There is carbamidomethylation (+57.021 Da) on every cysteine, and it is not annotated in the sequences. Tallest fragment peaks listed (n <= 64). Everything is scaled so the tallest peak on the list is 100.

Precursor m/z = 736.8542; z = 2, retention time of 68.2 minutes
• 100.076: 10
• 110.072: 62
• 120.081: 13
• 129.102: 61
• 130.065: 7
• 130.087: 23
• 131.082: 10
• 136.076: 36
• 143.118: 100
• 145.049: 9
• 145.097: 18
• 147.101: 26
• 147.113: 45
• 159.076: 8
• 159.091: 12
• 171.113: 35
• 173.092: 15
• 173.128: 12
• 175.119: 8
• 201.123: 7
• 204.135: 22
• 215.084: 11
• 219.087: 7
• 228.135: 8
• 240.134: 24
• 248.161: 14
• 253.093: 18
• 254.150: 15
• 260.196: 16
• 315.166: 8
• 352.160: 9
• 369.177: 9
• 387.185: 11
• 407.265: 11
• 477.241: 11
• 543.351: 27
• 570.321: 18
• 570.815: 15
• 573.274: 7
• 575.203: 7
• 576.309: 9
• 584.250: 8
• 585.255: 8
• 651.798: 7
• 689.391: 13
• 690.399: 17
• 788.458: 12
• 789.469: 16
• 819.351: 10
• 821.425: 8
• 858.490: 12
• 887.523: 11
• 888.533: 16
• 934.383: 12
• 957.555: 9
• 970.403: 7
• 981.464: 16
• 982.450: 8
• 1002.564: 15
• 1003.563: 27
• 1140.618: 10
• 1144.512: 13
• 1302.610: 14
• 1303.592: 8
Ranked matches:
#1 GIGTYCNHYFLK, probability 0.99
Mods: only the fixed ones | Calculated mass: 1471.6918 Da | Error: +1.4 ppm | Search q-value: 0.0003 | Precursor neutral mass: 1471.694 Da | Peptide ends: one end was not made by the enzyme
Interpreted peaks:
mz,ion
147.113,y1
260.196,y2
407.265,y3
570.321,y4
821.425,y6
981.464,y7
1144.512,y8
1302.610,y10
651.798,y10(2+)
171.113,b2
228.135,b3
129.102,y1-18
130.087,y1-17
143.118,a2
575.203,internal-YCNH
110.072,imm(H)
120.081,imm(F)
136.076,imm(Y)

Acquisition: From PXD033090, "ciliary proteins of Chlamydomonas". Species: Chlamydomonas reinhardtii. The sample: strain: 21gr (CC-1690, mt+); genotype: wild type; material: cilia. Proteins were subjected to digestion with trypsin. MS/MS on Q Exactive HF, fragmentation by HCD.